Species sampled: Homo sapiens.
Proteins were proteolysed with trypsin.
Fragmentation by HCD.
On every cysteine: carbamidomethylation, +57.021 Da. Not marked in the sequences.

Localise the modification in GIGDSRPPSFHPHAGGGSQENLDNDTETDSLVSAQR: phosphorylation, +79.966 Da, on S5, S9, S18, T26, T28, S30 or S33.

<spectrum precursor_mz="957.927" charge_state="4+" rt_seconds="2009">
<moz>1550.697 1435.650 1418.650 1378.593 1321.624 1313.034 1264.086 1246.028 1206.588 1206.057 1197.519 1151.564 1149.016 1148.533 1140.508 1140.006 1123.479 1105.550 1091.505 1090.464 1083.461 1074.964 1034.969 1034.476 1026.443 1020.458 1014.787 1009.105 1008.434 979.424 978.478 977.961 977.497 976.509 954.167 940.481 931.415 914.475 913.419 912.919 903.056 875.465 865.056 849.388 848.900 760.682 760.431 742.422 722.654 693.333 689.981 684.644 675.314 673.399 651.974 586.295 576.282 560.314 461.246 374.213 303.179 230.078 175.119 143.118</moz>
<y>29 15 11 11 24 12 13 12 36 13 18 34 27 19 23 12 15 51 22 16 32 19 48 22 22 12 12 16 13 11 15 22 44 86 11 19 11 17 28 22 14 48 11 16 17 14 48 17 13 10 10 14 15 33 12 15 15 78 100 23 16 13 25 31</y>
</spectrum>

Site: S18. Peptide: GIGDSRPPSFHPHAGGGS[Phospho]QENLDNDTETDSLVSAQR. The assignment to S18 agrees with b21++ at 1083.461, y11 at 1206.588 and y14 at 1550.697, while the assignment to T26 does not. Placement on S18 fits b11++ at 576.282, b13++ at 693.333 and b11 at 1151.564; placement on S9 does not. The ions y9 at 976.509, y10 at 1105.550 and y11 at 1206.588 fit S18 and not T28.

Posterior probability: 98%
Matched peaks: 175.119 (y1), 303.179 (y2), 374.213 (y3), 461.246 (y4), 560.314 (y5), 673.399 (y6), 760.431 (y7), 875.465 (y8), 976.509 (y9), 1105.550 (y10), 1206.588 (y11), 1321.624 (y12), 1435.650 (y13), 1550.697 (y14), 586.295 (b6), 1151.564 (b11), 576.282 (b11++), 693.333 (b13++), 1026.443 (b20++), 1083.461 (b21++), 722.654 (b21+++), 1140.006 (b22++), 1197.519 (b23++), 1090.464 (b31+++), 1123.479 (b32+++), 742.422 (y7-H2O), 1418.650 (y13-NH3), 848.900 (b18-H3PO4++), 912.919 (b19-H3PO4++), 1034.476 (b21-H3PO4++), 1074.964 (b21-NH3++), 1148.533 (b23-H3PO4++), 1246.028 (b24-NH3++), 143.118 (a2), 230.078 (internal DN), 913.419 (b19-H3PO4++ isotope), 1034.969 (b21-H3PO4++ isotope), 1140.508 (b22++ isotope)